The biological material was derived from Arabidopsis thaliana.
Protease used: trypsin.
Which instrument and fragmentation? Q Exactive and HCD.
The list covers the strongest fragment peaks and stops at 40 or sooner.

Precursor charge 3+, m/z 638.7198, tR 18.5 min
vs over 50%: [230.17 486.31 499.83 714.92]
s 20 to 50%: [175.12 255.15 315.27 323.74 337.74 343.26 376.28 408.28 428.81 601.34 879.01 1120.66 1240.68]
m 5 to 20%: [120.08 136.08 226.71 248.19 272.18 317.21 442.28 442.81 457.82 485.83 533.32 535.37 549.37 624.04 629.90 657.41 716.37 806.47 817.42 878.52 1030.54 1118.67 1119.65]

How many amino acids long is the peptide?
The peptide has 13 residues.

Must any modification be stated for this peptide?
Yes, list a TMT 6/10/11-plex tag on the N-terminus and a TMT 6/10/11-plex tag on K2.

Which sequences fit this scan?
1. (tmt)-SK(tmt)PINVTDDITPR [99%]

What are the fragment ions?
{"175.12": "y1", "272.18": "y2", "486.31": "y4", "601.34": "y5", "716.37": "y6", "817.42": "y7", "1030.54": "y9", "1240.68": "y11", "533.32": "y12+++", "317.21": "b1", "337.74": "b2++", "442.81": "b4++", "499.83": "b5++", "549.37": "b6++", "657.41": "b8++", "714.92": "b9++", "255.15": "y2-NH3", "230.17": "intact tag"}